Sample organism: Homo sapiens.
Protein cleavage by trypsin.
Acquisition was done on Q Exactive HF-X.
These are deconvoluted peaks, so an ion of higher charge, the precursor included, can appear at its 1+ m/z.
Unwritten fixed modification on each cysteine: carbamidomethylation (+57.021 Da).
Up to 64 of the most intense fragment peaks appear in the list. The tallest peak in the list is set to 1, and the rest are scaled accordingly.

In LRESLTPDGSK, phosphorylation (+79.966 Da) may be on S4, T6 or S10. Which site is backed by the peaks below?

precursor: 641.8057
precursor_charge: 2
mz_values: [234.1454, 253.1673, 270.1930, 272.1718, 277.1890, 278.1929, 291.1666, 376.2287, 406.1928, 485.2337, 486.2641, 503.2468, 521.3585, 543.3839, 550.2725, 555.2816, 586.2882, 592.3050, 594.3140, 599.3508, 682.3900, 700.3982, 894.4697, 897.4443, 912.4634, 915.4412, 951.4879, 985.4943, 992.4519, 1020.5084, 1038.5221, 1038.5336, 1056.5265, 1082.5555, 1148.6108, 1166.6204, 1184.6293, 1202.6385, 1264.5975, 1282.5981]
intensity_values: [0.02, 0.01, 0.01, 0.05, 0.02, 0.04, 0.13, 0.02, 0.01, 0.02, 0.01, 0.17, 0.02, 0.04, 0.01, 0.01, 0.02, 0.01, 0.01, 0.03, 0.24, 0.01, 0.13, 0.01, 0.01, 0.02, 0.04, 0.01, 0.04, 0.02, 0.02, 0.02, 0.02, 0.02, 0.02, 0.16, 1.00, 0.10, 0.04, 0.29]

The location is T6: LRESLT(+79.97)PDGSK. When tested against b4 at 486.2641 and b5 at 599.3508, the placement at T6 holds and the placement at S4 does not. Fits T6, not S10: y3 at 291.1666, y5 at 503.2468 and b8 at 992.4519.

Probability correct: 99%
Ion assignments: 234.1454 [y2], 253.1673 [b2-NH3], 270.1930 [b2], 291.1666 [y3], 406.1928 [y4], 485.2337 [y5-H2O], 486.2641 [b4], 503.2468 [y5], 586.2882 [y6-H3PO4], 599.3508 [b5], 682.3900 [b6-H3PO4], 894.4697 [b8-H3PO4], 915.4412 [y9-H3PO4], 951.4879 [b9-H3PO4], 992.4519 [b8], 1038.5221 [b10-H3PO4], 1282.5981 [parent]